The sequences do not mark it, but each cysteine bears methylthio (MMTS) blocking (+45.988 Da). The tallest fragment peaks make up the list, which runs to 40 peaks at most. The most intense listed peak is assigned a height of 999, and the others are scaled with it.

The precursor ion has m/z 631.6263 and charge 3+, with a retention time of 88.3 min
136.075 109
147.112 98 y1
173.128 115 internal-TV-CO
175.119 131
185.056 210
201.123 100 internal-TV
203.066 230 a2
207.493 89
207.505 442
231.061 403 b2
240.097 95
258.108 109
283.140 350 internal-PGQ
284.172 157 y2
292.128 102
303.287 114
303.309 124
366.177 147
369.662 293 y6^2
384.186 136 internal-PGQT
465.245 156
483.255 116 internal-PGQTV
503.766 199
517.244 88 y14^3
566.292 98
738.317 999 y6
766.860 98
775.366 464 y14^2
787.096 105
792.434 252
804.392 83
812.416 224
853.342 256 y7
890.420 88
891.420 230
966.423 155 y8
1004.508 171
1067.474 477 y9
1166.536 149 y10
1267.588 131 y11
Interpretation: DDLPGQTVTLDPACHHK
Confidence: near certain
Mods: only the fixed ones
Mass error: +0.7 ppm
Explained intensity: 58%
Bond coverage: 10 of 16

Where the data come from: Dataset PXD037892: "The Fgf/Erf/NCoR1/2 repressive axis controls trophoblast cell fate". The sample originates from Mus musculus. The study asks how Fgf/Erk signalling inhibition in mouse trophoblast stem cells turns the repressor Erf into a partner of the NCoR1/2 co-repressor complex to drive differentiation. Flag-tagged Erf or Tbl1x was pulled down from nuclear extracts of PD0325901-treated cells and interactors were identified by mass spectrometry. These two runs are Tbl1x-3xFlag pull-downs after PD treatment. Experimental condition: strain: TSGFP trophoblast stem cell line; material: trophoblast stem cells; genotype: Tbl1x-3xFlag overexpression; treatment: PD0325901; dose: 3 µM; extract: anti-FLAG co-immunoprecipitation of nuclear extract, on-bead digest; method: Q Exactive HF. Enzymatic digestion was performed using trypsin. Tandem mass spectra were obtained by HCD.